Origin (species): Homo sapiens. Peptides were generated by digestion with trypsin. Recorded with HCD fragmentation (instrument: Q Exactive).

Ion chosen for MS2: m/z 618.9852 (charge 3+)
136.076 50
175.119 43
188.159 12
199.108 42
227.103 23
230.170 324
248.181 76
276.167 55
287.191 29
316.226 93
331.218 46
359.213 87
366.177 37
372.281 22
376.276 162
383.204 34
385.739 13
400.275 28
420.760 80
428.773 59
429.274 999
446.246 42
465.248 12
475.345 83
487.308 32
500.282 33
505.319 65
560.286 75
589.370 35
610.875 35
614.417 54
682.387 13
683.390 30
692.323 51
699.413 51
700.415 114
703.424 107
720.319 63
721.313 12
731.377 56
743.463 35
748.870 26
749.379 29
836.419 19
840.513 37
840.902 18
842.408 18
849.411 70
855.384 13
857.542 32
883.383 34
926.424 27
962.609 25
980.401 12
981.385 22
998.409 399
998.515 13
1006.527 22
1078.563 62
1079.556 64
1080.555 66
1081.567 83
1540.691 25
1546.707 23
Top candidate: (tmt)-ESNC(cam)YDPERVK(tmt)
Reliability: 0.99
Molecular formula: C73[13C]8H129N19[15N]2O26S | Precursor mass error: -0.5 ppm | Explained intensity: 66% | Bonds covered: 9 of 10 | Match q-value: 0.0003 | Source protein: Clathrin heavy chain 1 (CLTC, Q00610) | Protein positions: 750-760 | Measured neutral mass: 1853.934 Da | Residues whose order the peaks leave open: P7-E8
Peak labels:
immonium Y 136.08
int PE-CO 199.11
int PE 227.10
tag ion 230.17
y3²⁺ 316.23
a1 331.22
b1 359.21
y1 376.28
int PER 383.20
y5-NH3²⁺ 420.76
y5²⁺ 429.27
b2 446.25
y2 475.35
b3 560.29
y3-NH3 614.42
a4 692.32
b4 720.32
y4-NH3 743.46
y10²⁺ 748.87
y10²⁺ M+1 749.38
y5-NH3 840.51
a5 855.38
y5 857.54
b5 883.38
b6-H2O 980.40
b6-NH3 981.39
b6 998.41